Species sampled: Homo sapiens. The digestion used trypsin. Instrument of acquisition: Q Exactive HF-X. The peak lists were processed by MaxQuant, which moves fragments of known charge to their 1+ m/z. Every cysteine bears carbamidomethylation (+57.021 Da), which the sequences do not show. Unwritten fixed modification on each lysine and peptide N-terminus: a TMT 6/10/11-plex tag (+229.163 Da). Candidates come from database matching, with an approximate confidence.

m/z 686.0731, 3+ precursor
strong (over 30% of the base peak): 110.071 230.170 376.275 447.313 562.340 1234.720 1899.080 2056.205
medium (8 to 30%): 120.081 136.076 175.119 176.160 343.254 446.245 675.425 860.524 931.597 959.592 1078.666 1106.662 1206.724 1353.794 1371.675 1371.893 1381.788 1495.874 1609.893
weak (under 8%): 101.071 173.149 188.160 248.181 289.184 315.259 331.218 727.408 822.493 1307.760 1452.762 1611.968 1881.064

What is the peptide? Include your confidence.
TDGKVFQFLN(+0.98)AK
Match confidence: high

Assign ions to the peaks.
101.07,imm. Q
120.08,imm. F
230.17,intact tag
331.22,b1
376.28,y1
446.25,b2
447.31,y2
562.34,y3
675.43,y4
822.49,y5
860.52,b4
931.60,a5
959.59,b5
1078.67,a6
1106.66,b6
1206.72,a7
1234.72,b7
1353.79,a8
1381.79,b8
1609.89,b10
2056.21,precursor

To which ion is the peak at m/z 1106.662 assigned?
That peak, m/z 1106.662, is b6: the first 6 residues (TDGKVF), charge 1+.